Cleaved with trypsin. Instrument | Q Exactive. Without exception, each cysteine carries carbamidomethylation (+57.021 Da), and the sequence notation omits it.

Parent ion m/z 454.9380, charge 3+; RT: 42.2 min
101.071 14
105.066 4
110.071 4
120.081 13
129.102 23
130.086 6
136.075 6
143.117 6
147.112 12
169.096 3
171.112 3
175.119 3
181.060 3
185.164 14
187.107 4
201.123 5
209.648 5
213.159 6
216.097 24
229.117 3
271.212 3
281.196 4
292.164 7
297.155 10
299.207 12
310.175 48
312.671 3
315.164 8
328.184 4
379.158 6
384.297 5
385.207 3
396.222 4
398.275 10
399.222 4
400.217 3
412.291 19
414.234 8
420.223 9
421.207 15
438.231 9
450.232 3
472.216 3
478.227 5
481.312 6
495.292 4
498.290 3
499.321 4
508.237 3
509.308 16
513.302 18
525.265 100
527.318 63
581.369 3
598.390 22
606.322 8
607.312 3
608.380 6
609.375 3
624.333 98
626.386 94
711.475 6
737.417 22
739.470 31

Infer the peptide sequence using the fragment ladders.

Taking the precursor at m/z 454.9380 with its charge of 3+, we get a neutral mass of 1361.792 Da.

y ions: C-terminus first, starting mass water plus a proton (19.018):
y1 147.112: +128.094 = K
y2 310.175: +163.063 = Y
y3 438.231: +128.056 = Q
y4 525.265: +87.034 = S
y5 624.333: +99.068 = V
y6 737.417: +113.084 = L/I
MH+ - last y ion: 625.38 = residues left unassigned

b-ion ladder, read starting at the N-terminus, from a single proton (1.007):
b ion 299.207: +298.200 = residues left unassigned
b ion 412.291: +113.084 = L/I
b ion 527.318: +115.027 = D
b ion 626.386: +99.068 = V
b ion 739.470: +113.084 = L/I

Combined: (298.200 Da)LDVLVSQYK. These steps give only the mass of each gap. Leu and Ile weigh the same, so both are written L.

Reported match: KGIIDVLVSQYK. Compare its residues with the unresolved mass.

298.200 Da is KGI, whose residues add up to 298.200.
The whole peptide comes to 1361.792 Da, against 1361.792 measured.

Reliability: confident, 99%
Marked peaks: y1 (147.11), y2 (310.18), y3 (438.23), y4 (525.27), y5 (624.33), y5++ (312.67), y6 (737.42), b3 (299.21), b4 (412.29), b5 (527.32), b6 (626.39), b7 (739.47), y1-H2O (129.10), y1-NH3 (130.09), y2-H2O (292.16), y3-H2O (420.22), y3-NH3 (421.21), y4-NH3 (508.24), y5-H2O (606.32), y5-NH3 (607.31), b2-NH3 (169.10), b3-H2O (281.20), b5-H2O (509.31), b6-H2O (608.38), a3 (271.21), a4 (384.30), a5 (499.32), a6 (598.39), a7 (711.48), int(GI-CO) (143.12), int(GI) (171.11), int(VL-CO) (185.16), int(VS) (187.11), int(ID-CO) (201.12), int(VL) (213.16), int(SQ) (216.10), int(ID) (229.12), int(VSQ-H2O) (297.16), int(VSQ) (315.16), int(IDV) (328.18), int(SQY) (379.16), int(GIID) (399.22), int(VSQY) (478.23), immonium Q (101.07), immonium Y (136.08)